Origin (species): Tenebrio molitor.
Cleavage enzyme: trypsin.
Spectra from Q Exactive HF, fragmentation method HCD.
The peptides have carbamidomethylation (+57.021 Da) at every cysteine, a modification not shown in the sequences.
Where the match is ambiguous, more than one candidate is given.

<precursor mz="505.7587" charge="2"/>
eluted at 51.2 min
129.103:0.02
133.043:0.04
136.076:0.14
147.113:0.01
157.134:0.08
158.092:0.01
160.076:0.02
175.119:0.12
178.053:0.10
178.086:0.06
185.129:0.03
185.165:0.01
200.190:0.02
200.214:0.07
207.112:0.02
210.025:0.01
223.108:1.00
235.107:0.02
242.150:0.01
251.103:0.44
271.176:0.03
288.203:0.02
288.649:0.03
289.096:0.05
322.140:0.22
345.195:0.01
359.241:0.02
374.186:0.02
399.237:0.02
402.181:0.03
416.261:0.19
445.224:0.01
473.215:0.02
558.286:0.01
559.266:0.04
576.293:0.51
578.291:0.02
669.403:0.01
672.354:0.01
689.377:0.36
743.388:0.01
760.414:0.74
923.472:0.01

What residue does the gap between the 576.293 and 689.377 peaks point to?
The step is 113.084; leucine or isoleucine (L/I) has residue mass 113.084 and matches it.

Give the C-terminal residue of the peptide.
R = arginine.

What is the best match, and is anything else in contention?
SYALCGAIR
Chance of being right: 99%

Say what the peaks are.
223.11 (a2) | 760.41 (y7) | 576.29 (y5) | 251.10 (b2) | 689.38 (y6) | 322.14 (b3) | 416.26 (y4) | 136.08 (imm Y) | 175.12 (y1) | 157.13 (int AL-CO) | 289.10 (int CGA) | 559.27 (y5-NH3) | 133.04 (imm C(cam)) | 185.13 (int AL) | 288.65 (y5++) | 402.18 (int ALCG) | 271.18 (y2-NH3) | 235.11 (int YA) | 288.20 (y2) | 207.11 (int YA-CO) | 399.24 (y4-NH3) | 359.24 (y3) | 158.09 (y1-NH3) | 672.35 (y6-NH3) | 923.47 (y8) | 242.15 (int GAI) | 345.20 (y6++) | 743.39 (y7-NH3)

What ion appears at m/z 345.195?
The peak at m/z 345.195 is y6++: the last 6 residues (LCGAIR), charge 2+.

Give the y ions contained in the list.
y1, y2, y3, y4, y5, y6, y7 and y8.